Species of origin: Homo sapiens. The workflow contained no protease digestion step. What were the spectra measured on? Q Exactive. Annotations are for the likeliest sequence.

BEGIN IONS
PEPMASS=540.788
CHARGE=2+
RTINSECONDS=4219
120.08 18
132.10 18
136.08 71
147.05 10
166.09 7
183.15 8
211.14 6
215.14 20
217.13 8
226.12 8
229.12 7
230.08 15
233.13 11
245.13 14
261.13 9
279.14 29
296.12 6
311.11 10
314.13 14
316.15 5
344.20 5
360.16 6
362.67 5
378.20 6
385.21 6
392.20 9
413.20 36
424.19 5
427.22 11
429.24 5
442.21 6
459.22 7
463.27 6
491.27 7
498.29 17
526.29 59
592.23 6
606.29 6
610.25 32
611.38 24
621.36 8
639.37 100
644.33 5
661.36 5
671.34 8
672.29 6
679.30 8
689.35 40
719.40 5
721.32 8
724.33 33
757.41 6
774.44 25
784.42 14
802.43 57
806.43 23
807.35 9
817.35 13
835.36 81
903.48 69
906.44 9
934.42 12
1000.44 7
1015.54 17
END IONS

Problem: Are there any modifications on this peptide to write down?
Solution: Yes, the peptide bears oxidation on M8.

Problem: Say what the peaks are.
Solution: 639.37 [b6], 136.08 [immonium Y], 903.48 [y8-CH4SO], 526.29 [b5], 802.43 [b7], 689.35 [PSEVLY internal], 413.20 [PSEV internal], 279.14 [y2], 774.44 [a7], 611.38 [a6], 806.43 [y7-CH4SO], 215.14 [y2-CH4SO], 132.10 [y1], 498.29 [a5], 314.13 [PSE internal], 784.42 [b7-H2O], 427.22 [b4], 261.13 [y2-H2O], 183.15 [a2], 621.36 [b6-H2O], 442.21 [y3], 378.20 [y3-CH4SO], 296.12 [PSE-H2O internal], 211.14 [b2], 316.15 [SEV internal], 424.19 [y3-H2O], 719.40 [y6-CH4SO], 429.24 [SEVL internal]

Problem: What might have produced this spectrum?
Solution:
1. LPSEVLYM(+15.99)L: 99%
Probably co-isolated: FPFVDDNEV (2+, m/z 541.25): 245.13 [b2], 392.20 [b3], 606.29 [b5], 721.32 [b6], 835.36 [b7], 934.42 [y8]